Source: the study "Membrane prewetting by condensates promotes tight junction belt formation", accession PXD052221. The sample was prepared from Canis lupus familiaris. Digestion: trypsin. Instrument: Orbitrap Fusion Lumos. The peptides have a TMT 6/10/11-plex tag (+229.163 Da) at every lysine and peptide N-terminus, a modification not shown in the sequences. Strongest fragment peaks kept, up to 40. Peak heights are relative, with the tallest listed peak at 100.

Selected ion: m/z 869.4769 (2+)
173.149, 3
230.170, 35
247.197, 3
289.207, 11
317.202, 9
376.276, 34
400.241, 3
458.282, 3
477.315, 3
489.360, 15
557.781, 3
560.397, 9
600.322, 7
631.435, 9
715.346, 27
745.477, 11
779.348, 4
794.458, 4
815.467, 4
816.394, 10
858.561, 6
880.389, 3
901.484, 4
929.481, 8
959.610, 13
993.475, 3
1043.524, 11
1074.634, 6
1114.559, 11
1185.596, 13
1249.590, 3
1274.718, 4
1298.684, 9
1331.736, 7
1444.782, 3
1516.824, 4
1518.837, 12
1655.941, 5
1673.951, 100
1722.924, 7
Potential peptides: {"SM[+15.9949]AEDTINAAIK": 0.99}
Modified residues: oxidation on M2
Monoisotopic mass: 1736.9384 Da
Backbone bonds with an ion: 10 of 11
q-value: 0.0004
Protein match: Glycerol-3-phosphate dehydrogenase, mitochondrial (GPD2, A0A8C0YXP4)
Position in protein: 1785-1796
Organism: Canis lupus
Residues whose order the peaks leave open: A3-E4
What each peak is:
- 230.170: intact tag
- 289.207: a(1)
- 317.202: b(1)
- 376.276: y(1)
- 400.241: b(2)-CH4SO
- 489.360: y(2)
- 560.397: y(3)
- 600.322: b(4)-CH4SO
- 631.435: y(4)
- 715.346: b(5)-CH4SO
- 745.477: y(5)
- 779.348: b(5)
- 816.394: b(6)-CH4SO
- 858.561: y(6)
- 880.389: b(6)
- 929.481: b(7)-CH4SO
- 959.610: y(7)
- 993.475: b(7)
- 1043.524: b(8)-CH4SO
- 1074.634: y(8)
- 1114.559: b(9)-CH4SO
- 1185.596: b(10)-CH4SO
- 1249.590: b(10)
- 1274.718: y(10)
- 1298.684: b(11)-CH4SO